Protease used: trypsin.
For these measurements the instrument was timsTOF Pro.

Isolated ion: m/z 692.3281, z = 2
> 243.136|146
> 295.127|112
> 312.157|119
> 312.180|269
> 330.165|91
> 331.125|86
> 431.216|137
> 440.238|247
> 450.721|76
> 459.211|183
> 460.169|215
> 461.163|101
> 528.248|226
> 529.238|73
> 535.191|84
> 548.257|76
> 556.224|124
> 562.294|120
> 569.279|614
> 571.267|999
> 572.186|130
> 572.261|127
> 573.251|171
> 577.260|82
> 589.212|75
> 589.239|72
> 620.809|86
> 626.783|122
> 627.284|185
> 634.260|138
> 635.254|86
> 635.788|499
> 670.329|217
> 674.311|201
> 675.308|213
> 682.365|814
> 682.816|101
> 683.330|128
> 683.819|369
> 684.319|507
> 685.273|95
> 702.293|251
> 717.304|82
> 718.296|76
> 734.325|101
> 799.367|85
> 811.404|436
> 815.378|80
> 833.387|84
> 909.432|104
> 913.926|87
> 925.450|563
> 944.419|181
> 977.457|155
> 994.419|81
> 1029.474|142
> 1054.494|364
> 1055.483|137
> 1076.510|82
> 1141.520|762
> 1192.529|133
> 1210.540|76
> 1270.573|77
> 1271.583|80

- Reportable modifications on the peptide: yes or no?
  None.

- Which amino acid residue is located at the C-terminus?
  Residue: arginine (R).

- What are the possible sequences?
  LESENELEQHR
Conf.: confident

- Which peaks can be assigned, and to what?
  243.136 -> b2 | 312.157 -> b3-H2O | 312.180 -> y2 | 330.165 -> b3 | 331.125 -> internal-SEN | 431.216 -> a4 | 440.238 -> y3 | 459.211 -> b4 | 460.169 -> internal-ESEN | 556.224 -> b5-NH3 | 569.279 -> y4 | 571.267 -> y9++ | 573.251 -> b5 | 626.783 -> y10-H2O++ | 627.284 -> y10-NH3++ | 635.788 -> y10++ | 682.365 -> y5 | 683.330 -> precursor-H2O++ | 683.819 -> precursor-NH3++ | 684.319 -> precursor-NH3++ iso1 | 685.273 -> b6-NH3 | 702.293 -> b6 | 811.404 -> y6 | 815.378 -> b7 | 925.450 -> y7 | 944.419 -> b8 | 1054.494 -> y8 | 1141.520 -> y9 | 1192.529 -> b10-NH3 | 1270.573 -> y10 | 1271.583 -> y10 iso1

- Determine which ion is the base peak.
  It is y9++ at m/z 571.267: the last 9 residues (SENELEQHR), charge 2+.

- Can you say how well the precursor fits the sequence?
  With a calculated m/z of 692.3286, the error comes to -0.7 ppm.